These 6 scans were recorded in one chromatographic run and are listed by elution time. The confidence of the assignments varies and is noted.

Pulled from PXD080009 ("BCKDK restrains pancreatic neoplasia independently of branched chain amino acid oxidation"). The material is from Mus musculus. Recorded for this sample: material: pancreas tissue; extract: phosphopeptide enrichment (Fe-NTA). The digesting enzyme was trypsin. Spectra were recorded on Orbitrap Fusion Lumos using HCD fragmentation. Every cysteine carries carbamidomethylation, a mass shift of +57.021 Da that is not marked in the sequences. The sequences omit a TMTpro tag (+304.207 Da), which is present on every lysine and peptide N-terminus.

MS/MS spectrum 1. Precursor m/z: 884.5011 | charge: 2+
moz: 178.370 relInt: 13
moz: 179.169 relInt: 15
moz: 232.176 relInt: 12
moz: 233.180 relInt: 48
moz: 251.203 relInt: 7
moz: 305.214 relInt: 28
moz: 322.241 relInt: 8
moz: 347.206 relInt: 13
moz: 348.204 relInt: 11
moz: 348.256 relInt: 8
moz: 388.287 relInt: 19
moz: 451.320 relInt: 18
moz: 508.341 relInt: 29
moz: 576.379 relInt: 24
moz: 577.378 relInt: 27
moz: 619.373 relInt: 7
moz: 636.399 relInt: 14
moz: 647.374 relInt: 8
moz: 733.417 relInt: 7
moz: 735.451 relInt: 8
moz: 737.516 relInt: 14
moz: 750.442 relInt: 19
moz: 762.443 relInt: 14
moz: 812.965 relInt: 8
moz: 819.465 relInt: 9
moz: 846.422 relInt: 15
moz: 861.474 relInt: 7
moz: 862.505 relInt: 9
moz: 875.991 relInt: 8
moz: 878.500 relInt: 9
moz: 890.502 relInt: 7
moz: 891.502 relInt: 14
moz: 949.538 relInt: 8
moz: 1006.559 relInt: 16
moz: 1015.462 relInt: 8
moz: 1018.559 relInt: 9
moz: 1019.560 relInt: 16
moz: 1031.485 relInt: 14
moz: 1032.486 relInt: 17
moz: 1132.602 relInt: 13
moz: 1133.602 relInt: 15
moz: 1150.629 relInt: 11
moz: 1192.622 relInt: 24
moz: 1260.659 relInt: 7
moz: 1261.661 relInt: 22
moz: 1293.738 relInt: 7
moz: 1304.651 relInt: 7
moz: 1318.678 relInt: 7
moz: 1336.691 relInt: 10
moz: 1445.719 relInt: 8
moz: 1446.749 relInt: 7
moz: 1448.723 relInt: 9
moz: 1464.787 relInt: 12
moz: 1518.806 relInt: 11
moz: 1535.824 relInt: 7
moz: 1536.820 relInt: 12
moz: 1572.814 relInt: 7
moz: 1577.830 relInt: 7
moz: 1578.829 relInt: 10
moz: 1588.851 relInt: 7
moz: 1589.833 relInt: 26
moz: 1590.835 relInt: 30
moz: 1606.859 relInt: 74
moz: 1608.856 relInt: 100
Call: KS[Phospho]NQNGK
ID confidence: 0.25
Next best: KS[Phospho]NNQGK 0.20
These differ by one swap of neighbours.
Fragment annotation for the first candidate: whole tag (305.214), y1 (451.320), y2 (508.341), y4-NH3 (733.417), b1 (737.516), y4 (750.442), parent-NH3++ (875.991), b3 (1018.559), y6 (1031.485), y6 iso1 (1032.486), b5 (1260.659)

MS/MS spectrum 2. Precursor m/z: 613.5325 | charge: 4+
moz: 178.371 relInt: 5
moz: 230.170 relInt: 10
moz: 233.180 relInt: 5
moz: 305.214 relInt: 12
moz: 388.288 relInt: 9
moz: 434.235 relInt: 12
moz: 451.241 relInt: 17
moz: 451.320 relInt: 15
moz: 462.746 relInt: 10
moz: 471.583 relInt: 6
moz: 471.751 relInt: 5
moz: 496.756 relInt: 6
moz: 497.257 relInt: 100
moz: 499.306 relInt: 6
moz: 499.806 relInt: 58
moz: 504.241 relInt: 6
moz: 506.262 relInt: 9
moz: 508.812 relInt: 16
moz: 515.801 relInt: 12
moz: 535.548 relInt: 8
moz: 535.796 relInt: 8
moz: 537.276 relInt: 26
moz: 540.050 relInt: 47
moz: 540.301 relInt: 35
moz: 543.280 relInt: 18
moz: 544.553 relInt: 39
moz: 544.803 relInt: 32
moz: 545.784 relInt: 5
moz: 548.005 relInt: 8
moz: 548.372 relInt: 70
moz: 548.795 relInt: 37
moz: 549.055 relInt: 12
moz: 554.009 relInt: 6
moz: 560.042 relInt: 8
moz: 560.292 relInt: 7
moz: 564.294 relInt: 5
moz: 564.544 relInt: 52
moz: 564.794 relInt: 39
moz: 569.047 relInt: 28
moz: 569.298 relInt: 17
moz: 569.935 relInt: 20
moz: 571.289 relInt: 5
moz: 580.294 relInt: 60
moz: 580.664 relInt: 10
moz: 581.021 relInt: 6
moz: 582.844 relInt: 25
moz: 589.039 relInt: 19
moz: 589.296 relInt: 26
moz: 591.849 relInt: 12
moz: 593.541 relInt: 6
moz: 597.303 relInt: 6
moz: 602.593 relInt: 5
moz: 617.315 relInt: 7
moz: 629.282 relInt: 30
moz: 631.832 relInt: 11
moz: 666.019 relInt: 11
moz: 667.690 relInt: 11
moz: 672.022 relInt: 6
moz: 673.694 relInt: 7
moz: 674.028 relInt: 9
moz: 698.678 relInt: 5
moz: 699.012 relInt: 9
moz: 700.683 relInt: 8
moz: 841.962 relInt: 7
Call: YRNEGS[Phospho]PS[Phospho]PRQS[Phospho]PK
ID confidence: 0.99
Next best: n/a
Fragment annotation: whole tag (305.214), b4++ (434.235), y1 (451.320), b5++ (462.746), b6-H3PO4++ (497.257), y6-H3PO4++ (499.806), b7-H3PO4++ (545.784), y2 (548.372), y6++ (548.795), parent-H3PO4++++ (589.039), b8-H3PO4++ (629.282), y8-H3PO4++ (631.832)

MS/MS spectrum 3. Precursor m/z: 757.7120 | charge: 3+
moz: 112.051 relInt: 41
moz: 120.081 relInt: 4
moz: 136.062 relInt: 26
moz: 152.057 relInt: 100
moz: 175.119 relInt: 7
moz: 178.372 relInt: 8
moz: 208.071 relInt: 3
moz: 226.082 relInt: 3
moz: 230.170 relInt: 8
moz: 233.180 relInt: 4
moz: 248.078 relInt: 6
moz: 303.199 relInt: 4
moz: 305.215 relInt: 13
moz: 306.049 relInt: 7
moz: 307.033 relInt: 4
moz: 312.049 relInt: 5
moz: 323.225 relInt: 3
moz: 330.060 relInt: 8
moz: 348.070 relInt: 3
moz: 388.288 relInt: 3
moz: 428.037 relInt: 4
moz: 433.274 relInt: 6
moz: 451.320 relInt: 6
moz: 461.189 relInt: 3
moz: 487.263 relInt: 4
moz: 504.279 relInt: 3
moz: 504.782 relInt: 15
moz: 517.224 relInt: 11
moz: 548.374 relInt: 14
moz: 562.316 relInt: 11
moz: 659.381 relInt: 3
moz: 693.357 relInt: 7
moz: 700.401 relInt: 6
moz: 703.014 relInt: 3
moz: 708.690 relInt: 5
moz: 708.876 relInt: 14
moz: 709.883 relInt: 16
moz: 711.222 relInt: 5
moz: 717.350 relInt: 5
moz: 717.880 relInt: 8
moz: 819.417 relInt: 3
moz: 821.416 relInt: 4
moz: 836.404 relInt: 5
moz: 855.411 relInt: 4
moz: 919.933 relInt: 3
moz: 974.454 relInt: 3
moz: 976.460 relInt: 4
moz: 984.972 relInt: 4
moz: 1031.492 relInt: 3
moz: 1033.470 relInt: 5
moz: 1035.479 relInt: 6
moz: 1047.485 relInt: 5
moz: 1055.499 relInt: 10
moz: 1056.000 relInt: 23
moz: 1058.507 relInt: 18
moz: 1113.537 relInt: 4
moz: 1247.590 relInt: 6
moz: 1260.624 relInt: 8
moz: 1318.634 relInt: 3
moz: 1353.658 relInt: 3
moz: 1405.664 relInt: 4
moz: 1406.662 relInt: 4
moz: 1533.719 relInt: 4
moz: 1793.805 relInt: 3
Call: unassigned

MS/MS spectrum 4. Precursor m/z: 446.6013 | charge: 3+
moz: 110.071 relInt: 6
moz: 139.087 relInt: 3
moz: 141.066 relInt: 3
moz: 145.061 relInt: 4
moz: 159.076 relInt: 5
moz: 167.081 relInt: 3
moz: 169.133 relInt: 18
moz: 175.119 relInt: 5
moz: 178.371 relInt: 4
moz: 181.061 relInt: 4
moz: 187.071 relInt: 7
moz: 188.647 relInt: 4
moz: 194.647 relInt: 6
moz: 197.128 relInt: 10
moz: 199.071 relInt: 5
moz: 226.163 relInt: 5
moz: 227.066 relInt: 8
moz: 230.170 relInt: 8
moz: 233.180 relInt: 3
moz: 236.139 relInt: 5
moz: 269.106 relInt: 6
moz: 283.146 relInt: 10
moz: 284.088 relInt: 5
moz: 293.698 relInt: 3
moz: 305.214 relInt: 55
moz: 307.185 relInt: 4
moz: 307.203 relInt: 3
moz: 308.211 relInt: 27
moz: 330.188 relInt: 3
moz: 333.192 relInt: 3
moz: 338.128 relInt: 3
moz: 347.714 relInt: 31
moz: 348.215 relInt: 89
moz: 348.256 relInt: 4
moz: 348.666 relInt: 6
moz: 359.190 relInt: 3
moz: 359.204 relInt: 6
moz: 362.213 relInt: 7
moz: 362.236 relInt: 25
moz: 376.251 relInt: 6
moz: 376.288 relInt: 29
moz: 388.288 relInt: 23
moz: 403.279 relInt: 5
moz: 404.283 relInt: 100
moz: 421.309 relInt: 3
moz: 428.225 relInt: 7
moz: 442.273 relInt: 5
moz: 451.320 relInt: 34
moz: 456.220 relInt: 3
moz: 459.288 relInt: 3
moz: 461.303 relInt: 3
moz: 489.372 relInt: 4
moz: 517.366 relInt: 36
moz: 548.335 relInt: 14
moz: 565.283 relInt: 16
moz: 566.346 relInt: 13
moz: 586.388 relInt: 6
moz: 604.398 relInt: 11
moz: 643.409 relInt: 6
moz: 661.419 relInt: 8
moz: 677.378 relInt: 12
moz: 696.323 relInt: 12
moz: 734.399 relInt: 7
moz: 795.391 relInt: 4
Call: VLSGE[Dehydrated]DK
ID confidence: 0.70
Next best: VLSGED[Dehydrated]K 0.15
Too few site-determining ions to place the modification firmly.
Fragment annotation for the first candidate: y1++ (226.163), internal GE[Dehydrated]D (284.088), whole tag (305.214), y3-H2O++ (330.188), y4-NH3++ (359.190), a1 (376.288), b1 (404.283), y1 (451.320), a2 (489.372), b2 (517.366), y2-H2O (548.335), y2 (566.346), b3-H2O (586.388), b3 (604.398), b4-H2O (643.409), b4 (661.419), y3 (677.378), y4 (734.399)

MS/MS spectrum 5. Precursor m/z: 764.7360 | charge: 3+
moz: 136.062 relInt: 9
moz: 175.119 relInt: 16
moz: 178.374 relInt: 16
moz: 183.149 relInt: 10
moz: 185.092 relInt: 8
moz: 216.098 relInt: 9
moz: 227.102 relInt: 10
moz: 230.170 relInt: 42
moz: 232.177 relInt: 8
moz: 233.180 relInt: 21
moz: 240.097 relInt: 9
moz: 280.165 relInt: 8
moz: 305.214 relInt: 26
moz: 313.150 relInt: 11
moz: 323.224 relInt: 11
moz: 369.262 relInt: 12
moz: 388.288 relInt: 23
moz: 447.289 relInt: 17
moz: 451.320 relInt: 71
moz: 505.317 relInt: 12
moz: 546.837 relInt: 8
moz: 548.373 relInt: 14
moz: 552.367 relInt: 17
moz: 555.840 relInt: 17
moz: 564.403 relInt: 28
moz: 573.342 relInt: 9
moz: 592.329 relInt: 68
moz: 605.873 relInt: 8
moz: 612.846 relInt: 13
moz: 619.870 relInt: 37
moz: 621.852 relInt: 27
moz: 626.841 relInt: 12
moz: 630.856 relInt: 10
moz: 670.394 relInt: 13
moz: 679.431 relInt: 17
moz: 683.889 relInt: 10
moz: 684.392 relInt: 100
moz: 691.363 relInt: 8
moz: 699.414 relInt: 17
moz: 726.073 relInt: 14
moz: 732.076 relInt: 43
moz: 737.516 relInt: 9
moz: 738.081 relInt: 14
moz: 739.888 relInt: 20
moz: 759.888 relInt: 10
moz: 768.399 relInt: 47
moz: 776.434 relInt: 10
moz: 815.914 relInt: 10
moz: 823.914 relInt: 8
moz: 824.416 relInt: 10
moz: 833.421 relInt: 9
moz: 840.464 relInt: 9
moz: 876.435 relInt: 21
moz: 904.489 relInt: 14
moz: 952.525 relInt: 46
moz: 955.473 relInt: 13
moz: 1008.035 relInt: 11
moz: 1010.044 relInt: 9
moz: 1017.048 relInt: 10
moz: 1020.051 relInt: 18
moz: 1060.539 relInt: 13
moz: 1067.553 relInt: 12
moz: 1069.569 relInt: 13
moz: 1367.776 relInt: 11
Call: KS[Phospho]SFSN[Deamidated]SADDIK
ID confidence: 0.50
Next best: n/a
Fragment annotation: whole tag (305.214), b1++ (369.262), b3-H3PO4++ (447.289), y1 (451.320), y2 (564.403), b6-H3PO4++ (621.852), y3 (679.431), parent-H3PO4+++ (732.076), b1 (737.516), b10-H3PO4++ (815.914), y6 (952.525), y7 (1067.553)

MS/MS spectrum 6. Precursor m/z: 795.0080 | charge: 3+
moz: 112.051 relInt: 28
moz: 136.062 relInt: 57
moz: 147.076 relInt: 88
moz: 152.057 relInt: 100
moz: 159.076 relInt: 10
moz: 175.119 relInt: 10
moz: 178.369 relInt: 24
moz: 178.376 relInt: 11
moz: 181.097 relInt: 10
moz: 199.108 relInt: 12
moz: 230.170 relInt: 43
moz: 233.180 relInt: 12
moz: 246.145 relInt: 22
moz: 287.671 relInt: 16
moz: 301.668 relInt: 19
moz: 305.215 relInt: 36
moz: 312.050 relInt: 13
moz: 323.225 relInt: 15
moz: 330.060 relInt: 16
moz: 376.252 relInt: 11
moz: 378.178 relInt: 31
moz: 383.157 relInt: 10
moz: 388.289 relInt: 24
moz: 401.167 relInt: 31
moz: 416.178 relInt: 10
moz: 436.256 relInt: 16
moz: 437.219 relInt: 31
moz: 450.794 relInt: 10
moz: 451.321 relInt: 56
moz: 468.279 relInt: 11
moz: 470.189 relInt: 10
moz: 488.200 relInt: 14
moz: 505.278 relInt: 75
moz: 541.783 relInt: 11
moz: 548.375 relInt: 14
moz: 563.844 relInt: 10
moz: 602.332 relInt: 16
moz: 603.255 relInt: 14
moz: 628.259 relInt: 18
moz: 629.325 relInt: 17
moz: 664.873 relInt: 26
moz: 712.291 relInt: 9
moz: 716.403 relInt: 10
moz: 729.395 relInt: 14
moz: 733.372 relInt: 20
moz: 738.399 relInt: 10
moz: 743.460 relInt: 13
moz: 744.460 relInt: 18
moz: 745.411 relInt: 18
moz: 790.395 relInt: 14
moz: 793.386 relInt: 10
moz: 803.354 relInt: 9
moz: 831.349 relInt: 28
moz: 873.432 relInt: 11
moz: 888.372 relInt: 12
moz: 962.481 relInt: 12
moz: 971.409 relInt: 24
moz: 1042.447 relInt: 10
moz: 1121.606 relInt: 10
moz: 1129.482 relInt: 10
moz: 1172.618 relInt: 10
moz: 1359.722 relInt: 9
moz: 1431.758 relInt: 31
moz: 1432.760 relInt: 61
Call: MS[Phospho]PMGTASGSNSPTSDSASVQ
ID confidence: 0.90
Next best: n/a
Fragment annotation: y1 (147.076), y2 (246.145), whole tag (305.215), internal PTSD (401.167), b1 (436.256), internal PTSDS (488.200), b2-H3PO4 (505.278), b3-H3PO4 (602.332), b2 (603.255), b4-H3PO4 (733.372), b5-H3PO4 (790.395), a4 (803.354), b4 (831.349), b5 (888.372), b7-H3PO4 (962.481), b6-H2O (971.409), b7-H2O (1042.447), b8-H2O (1129.482)